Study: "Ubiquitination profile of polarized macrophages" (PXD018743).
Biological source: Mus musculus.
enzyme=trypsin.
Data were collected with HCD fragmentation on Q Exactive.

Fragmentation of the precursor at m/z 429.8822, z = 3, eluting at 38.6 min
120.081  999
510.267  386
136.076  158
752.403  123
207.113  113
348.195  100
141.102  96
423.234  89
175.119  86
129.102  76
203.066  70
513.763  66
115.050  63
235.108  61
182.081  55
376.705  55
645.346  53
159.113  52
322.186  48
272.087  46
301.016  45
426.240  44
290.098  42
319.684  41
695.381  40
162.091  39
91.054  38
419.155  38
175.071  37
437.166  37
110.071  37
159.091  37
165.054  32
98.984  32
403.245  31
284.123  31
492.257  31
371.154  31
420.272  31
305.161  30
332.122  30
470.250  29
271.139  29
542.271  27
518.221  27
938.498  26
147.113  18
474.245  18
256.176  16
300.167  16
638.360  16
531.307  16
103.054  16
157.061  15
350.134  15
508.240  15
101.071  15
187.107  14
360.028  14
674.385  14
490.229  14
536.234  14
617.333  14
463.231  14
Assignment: FSDSVK(gg)STFR
Assignment confidence: 0.99
Also possible: none
Formula: C56H86N16O19
Calculated monoisotopic mass: 1286.6255 Da
Bonds covered: 8 of 9
Source protein: Cell cycle progression protein 1 (Ccpg1, Q640L3)
Protein's organism: Mus musculus
Observed mass: 1286.625 Da
Residues the ladder does not order: F1-S2
Peaks accounted for: y1 at 175.119 | y2 at 322.186 | y3 at 423.234 | y4 at 510.267 | y5 at 752.403 | y5++ at 376.705 | y6++ at 426.240 | y7 at 938.498 | b2 at 235.108 | b3 at 350.134 | b4 at 437.166 | b5 at 536.234 | y2-NH3 at 305.161 | y4-H2O at 492.257 | b3-H2O at 332.122 | b4-H2O at 419.155 | b5-H2O at 518.221 | a2 at 207.113 | a5 at 508.240 | int. SV-CO at 159.113 | int. SD-CO at 175.071 | int. SV at 187.107 | int. SD at 203.066 | int. SDS-H2O at 272.087 | int. SDS at 290.098 | immonium F at 120.081